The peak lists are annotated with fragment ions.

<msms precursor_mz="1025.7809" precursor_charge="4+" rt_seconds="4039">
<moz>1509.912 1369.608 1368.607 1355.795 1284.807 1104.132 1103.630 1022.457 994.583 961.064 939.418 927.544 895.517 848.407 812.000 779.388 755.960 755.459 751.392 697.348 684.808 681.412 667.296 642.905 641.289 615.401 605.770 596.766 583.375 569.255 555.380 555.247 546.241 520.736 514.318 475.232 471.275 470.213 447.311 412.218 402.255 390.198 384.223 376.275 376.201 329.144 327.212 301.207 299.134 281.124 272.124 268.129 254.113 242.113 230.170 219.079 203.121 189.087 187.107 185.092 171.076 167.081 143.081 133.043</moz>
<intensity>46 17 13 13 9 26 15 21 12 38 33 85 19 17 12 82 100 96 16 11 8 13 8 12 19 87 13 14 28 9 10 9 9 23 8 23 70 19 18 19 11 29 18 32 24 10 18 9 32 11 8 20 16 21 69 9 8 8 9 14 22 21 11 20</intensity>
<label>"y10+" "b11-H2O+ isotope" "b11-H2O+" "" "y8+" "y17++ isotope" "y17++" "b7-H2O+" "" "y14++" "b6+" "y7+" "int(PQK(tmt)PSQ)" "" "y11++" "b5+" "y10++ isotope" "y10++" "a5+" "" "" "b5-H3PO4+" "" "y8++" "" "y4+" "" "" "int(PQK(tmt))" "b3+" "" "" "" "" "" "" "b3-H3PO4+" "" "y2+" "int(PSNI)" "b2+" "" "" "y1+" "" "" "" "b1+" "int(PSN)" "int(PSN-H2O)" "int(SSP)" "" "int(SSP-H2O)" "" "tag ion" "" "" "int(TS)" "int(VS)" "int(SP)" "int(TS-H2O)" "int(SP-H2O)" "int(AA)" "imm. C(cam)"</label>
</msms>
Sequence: (tmt)-ATS(ph)PLC(cam)TSTASM(ox)VSSSPSTPSNIPQK(tmt)PSQPAAK(tmt) at M+1 (confidence 90%)
Mods: a TMT 6/10/11-plex tag on the N-terminus, phosphorylation on S3, carbamidomethylation on C6, oxidation on M12, a TMT 6/10/11-plex tag on K26 and a TMT 6/10/11-plex tag on K33 | Elemental formula: C162[13C]12H292N42[15N]3O61PS2 | Backbone bonds with an ion: 14 of 32 | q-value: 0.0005 | Protein match: CAP-Gly domain-containing linker protein 1 (CLIP1, P30622) | Organism: Homo sapiens

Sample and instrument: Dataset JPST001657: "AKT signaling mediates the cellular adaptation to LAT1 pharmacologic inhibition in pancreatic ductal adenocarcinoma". The sample material stems from Homo sapiens. enzyme=trypsin. Instrument of acquisition: Q Exactive.